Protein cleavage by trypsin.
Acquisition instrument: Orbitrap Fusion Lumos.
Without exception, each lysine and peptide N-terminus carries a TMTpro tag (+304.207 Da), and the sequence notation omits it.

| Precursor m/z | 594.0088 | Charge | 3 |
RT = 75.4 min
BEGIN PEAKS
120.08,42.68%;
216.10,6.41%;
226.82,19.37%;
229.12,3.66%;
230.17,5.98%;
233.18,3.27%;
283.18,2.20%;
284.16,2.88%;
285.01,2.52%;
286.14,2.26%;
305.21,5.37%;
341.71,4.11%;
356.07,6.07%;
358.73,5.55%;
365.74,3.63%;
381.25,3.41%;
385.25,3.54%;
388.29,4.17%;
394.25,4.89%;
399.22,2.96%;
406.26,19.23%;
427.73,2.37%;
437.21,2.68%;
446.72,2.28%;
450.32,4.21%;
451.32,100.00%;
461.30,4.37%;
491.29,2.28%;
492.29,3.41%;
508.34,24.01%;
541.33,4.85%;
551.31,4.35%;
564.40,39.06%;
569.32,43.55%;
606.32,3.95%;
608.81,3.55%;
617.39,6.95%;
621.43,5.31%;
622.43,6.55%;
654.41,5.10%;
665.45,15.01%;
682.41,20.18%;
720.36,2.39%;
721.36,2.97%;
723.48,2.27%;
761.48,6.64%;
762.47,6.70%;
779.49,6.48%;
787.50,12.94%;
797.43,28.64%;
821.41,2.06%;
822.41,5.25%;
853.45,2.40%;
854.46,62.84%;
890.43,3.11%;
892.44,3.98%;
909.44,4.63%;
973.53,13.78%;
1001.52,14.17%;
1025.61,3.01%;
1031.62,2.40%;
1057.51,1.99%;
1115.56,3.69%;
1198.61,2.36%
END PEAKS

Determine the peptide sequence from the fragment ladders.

With m/z 594.0088 and charge 3+, the precursor has a neutral mass of 1779.005 Da.

Series: y; read from: C-terminus; start: water plus a proton (19.018):
y1 451.32: +432.30 = K(+304.21)
y2 564.40: +113.08 = L/I
y3 665.45: +101.05 = T
y4 779.49: +114.04 = N
Final y -> MH+: 1000.52 = a gap that this step does not resolve

The b ladder begins at 1.007 (a proton) and is read from the N-terminus:
b1 406.26: +405.25 = T with the terminal +304.21
b2 569.32: +163.06 = Y
b3 682.41: +113.09 = L/I
b4 797.43: +115.02 = D
b5 854.46: +57.03 = G
b6 1001.52: +147.06 = F
b7 1115.56: +114.04 = N
From the end of the b ladder to the whole peptide (MH+, less water): 646.44 = a gap that this step does not resolve

TYLDGFNTIK is the matched peptide, and its calculated mass is 1779.006 Da. The mass differences alone cannot distinguish L from I.

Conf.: 99%
Assigned peaks: 451.32 is y1 | 564.40 is y2 | 665.45 is y3 | 779.49 is y4 | 492.29 is y6++ | 406.26 is b1 | 569.32 is b2 | 682.41 is b3 | 797.43 is b4 | 854.46 is b5 | 1001.52 is b6 | 1115.56 is b7 | 761.48 is y4-H2O | 762.47 is y4-NH3 | 381.25 is y4-H2O++ | 551.31 is b2-H2O | 1198.61 is b8-H2O | 541.33 is a2 | 654.41 is a3 | 973.53 is a6 | 216.10 is internal NT | 229.12 is internal LD | 286.14 is internal LDG | 120.08 is F immonium | 305.21 is intact tag